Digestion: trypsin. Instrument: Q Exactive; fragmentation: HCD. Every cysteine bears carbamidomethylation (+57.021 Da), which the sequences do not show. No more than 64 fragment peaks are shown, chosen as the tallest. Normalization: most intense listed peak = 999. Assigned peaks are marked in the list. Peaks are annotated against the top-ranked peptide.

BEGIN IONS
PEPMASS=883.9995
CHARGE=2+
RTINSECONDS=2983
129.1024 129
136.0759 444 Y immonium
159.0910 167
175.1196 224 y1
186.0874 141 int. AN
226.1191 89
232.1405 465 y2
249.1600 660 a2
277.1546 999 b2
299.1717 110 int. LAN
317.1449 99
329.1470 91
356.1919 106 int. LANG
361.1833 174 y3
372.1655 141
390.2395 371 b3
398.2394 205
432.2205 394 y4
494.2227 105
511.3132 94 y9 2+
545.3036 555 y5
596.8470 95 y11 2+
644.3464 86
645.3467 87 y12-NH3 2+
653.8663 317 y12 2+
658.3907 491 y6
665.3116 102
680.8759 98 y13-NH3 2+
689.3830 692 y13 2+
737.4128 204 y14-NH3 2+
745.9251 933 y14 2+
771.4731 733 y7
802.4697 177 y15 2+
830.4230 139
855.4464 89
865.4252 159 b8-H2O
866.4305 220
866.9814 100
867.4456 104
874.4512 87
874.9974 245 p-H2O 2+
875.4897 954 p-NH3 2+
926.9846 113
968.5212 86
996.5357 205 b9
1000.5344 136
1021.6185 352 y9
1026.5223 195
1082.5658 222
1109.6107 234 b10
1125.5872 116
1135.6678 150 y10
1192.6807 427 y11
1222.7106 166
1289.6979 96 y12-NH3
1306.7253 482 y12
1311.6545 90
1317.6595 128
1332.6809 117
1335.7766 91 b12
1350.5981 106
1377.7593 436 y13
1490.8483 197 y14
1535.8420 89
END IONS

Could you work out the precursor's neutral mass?
Neutral mass = 2 × (m/z − 1.00728) = 1765.984 Da.

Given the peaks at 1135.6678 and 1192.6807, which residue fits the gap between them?
That is a gap of 57.0129, so it matches glycine (G) (residue mass 57.0215).

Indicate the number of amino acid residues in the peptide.
16 residues long.

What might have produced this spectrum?
YLLANGNHIIILAEGR [very strong, 99%]

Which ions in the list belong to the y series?
y1, y2, y3, y4, y5, y6, y7, y9, y10, y11, y12, y13, y14 and y15.

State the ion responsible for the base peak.
Assignment for m/z 277.1546: b2, i.e. the first 2 residues (YL), charge 1+.

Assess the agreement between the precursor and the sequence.
A theoretical m/z of 883.9992 puts the error at +0.3 ppm.